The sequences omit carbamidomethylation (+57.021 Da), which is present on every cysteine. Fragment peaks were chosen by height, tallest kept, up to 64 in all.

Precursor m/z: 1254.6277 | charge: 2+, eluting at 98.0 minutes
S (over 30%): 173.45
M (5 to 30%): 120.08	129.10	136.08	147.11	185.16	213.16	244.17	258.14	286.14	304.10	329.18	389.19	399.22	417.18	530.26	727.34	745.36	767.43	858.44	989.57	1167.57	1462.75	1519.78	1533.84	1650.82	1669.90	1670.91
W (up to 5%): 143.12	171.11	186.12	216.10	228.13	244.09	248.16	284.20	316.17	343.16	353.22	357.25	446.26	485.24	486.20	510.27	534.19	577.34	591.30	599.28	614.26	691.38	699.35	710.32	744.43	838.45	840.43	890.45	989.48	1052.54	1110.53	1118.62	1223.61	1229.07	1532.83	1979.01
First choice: MN(+0.98)GLISQIMGPVVDVDFNGYLPK
Estimated probability: 95%
Mods: deamidation on N2 | Formula: C113H178N26O34S2 | Error: -1.3 ppm | Bond coverage: 15 of 22 | Protein match: ATP synthase subunit beta (atpD, A0AA86AK08) | Measured neutral mass: 2507.241 Da | Order not fixed by the main ion series: M1-G3, S6-Q7, P11-V13, V15-D16, G19-Y20
Explained peaks: 1519.78 y14, 1650.82 y15, 244.17 y2, 1462.75 y13, 417.18 b4, 389.19 a4, 745.36 b7, 1167.57 y10, 304.10 b3, 129.10 y1-H2O, 286.14 internal-N(+0.98)GL, 147.11 y1, 858.44 b8, 399.22 internal-N(+0.98)GLI, 136.08 immonium Y, 329.18 internal-ISQ, 530.26 b5, 727.34 b7-H2O, 120.08 immonium F, 1979.01 y18, 357.25 y3, 577.34 y5, 840.43 b8-H2O, 838.45 y7, 989.48 b9, 1052.54 y9, 284.20 internal-GLI, 691.38 y6, 599.28 b6-H2O, 353.22 internal-GPVV

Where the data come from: Organisms in this study: Sulfurospirillum multivorans and Sulfurospirillum cavolei NBRC 109482. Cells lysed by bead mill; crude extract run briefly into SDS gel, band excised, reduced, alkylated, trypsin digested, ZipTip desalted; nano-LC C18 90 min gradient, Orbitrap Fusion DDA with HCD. Experimental condition: material: cells; extract: crude extract, short SDS gel cleanup. The peptides result from digestion with trypsin. Fragmentation was carried out by HCD, with Orbitrap Fusion as the instrument.